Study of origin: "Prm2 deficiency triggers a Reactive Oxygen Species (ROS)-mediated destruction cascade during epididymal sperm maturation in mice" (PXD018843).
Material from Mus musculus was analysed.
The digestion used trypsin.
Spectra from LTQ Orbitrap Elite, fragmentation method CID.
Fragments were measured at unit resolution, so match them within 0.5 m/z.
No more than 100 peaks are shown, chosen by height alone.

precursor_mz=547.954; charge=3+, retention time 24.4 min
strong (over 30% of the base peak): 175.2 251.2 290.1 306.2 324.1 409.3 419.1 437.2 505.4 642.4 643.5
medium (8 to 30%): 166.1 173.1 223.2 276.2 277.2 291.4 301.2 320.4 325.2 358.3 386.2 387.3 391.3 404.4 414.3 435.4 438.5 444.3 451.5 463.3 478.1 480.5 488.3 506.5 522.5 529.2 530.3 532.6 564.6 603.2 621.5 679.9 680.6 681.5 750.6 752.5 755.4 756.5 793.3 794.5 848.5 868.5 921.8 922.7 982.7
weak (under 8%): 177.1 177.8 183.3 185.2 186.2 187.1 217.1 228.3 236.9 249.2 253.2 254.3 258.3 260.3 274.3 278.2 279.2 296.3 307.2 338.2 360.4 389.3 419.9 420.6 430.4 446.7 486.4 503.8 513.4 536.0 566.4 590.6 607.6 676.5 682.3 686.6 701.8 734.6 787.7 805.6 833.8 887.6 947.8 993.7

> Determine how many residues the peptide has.
Number of residues: 14.

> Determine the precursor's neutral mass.
1640.840 Da, from (m/z − 1.00728) × 3.

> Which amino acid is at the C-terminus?
R (arginine).

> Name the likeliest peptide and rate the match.
ADHLLAEHLHTQTR
Probability correct: 0.99

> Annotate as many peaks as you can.
m/z 175.2: y1
m/z 187.1: b2
m/z 276.2: y2
m/z 296.3: a3
m/z 306.2: b3-H2O
m/z 324.1: b3
m/z 386.2: y3-H2O
m/z 404.4: y3
m/z 435.4: b8-H2O(2+)
m/z 437.2: b4
m/z 444.3: b8(2+)
m/z 446.7: y7(2+)
m/z 488.3: y4-NH3
m/z 505.4: y4
m/z 603.2: y10(2+) or b6-H2O
m/z 621.5: b6
m/z 642.4: y5
m/z 643.5: y5 13C
m/z 734.6: b13(2+)
m/z 750.6: b7
m/z 755.4: y6
m/z 887.6: b8

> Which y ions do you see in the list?
y1, y2, y3, y4, y5, y6 and y7.

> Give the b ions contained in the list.
b2, b3, b4, b6, b7, b8 and b13.

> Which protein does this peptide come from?
RIB43A-like with coiled-coils protein 2 (Ribc2, Q9D4Q1), residues 175 to 188.